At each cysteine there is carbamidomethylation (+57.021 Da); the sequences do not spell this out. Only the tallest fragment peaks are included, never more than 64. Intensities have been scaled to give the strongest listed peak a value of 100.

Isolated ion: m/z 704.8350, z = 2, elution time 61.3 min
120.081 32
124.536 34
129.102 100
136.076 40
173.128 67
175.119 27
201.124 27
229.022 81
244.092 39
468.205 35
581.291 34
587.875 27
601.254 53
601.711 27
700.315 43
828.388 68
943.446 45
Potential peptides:
1. (-17.03)-QLENLQVECHR - 99%
Calculated mass: 1407.6565 Da
Share of listed intensity explained: 33%
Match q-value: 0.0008
Protein: Kinesin heavy chain isoform 5A (KIF5A, Q12840)
Protein positions: 607-617
Species: Homo sapiens
Precursor neutral mass: 1407.655 Da
Stretches of unproven order: Q1-N4, E8-H10
Fragment ions:
120.081 32 none
124.536 34 none
129.102 100 none
136.076 40 none
173.128 67 none
175.119 27 y1
201.124 27 none
229.022 81 none
244.092 39 none
468.205 35 b4
581.291 34 b5
587.875 27 none
601.254 53 y4
601.711 27 none
700.315 43 y5
828.388 68 y6
943.446 45 none

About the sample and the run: Sample species: Homo sapiens. Enzymatic digestion was performed using trypsin. Data were collected with HCD fragmentation on Orbitrap Eclipse.